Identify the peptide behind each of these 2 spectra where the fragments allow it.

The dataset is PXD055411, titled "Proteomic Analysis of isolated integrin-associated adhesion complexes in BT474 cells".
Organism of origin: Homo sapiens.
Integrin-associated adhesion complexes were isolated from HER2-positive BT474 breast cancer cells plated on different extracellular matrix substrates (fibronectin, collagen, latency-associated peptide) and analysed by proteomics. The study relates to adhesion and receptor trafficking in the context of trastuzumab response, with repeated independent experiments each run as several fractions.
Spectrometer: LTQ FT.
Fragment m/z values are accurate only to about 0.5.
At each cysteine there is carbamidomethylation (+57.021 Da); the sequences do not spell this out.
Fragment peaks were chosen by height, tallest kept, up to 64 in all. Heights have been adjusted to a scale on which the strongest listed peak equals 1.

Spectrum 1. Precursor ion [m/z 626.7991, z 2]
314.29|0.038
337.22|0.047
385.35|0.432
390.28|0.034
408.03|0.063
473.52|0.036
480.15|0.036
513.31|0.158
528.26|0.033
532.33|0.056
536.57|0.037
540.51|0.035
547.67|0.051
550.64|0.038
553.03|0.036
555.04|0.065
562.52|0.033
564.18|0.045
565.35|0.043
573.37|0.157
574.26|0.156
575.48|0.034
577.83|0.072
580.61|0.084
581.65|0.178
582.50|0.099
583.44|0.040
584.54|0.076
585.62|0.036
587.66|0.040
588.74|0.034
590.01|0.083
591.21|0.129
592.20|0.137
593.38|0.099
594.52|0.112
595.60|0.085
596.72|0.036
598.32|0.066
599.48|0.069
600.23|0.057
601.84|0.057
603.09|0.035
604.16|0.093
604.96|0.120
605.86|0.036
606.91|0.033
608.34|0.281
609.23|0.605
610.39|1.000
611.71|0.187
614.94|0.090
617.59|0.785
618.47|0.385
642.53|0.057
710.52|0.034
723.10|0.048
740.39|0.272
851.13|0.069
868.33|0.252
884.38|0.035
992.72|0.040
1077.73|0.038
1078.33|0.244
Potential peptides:
- ESQGQP[+15.9949]PGAP[+15.9949]PR [0.40]
- ESQGQP[+15.9949]PGAPP[+15.9949]R [0.40]
- other [0.20]
The site of the modification is ambiguous.
What each peak is, assuming the first: 385.35 y3, 513.31 y5 or b5-NH3, 610.39 y6, 617.59 p-H2O^2+, 740.39 b7, 868.33 b9, 1078.33 b11

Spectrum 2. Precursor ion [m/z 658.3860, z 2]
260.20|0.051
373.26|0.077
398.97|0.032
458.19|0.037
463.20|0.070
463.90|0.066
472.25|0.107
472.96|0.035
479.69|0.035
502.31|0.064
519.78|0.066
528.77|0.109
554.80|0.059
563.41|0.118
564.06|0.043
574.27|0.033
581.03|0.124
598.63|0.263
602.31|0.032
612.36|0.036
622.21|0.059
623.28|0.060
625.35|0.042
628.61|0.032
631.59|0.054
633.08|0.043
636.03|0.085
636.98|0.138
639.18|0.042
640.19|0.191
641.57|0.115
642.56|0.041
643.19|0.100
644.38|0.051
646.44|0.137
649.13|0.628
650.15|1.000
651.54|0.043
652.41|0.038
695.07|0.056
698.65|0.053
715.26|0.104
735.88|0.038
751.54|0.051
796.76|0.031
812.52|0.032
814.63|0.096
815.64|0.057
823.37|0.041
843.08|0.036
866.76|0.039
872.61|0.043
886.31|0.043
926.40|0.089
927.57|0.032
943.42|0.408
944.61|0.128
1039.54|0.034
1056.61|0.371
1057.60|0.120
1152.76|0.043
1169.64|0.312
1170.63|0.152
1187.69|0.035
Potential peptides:
- CK[+15.9949]IP[+15.9949]ALDLLIK [0.40]
- KSIDPALSMLIK [0.15]
- other [0.45]
Another sequence also explains some of the peaks.
What each peak is, assuming the first: 260.20 y2, 373.26 y3, 472.25 b8^2+, 528.77 b9^2+, 574.27 a5, 602.31 b5, 649.13 p-H2O^2+, 715.26 b6, 812.52 b7-H2O, 926.40 b8-NH3, 927.57 b8-NH3 isotope, 943.42 b8, 944.61 b8 isotope, 1039.54 b9-NH3, 1056.61 b9, 1057.60 b9 isotope, 1169.64 b10, 1170.63 b10 isotope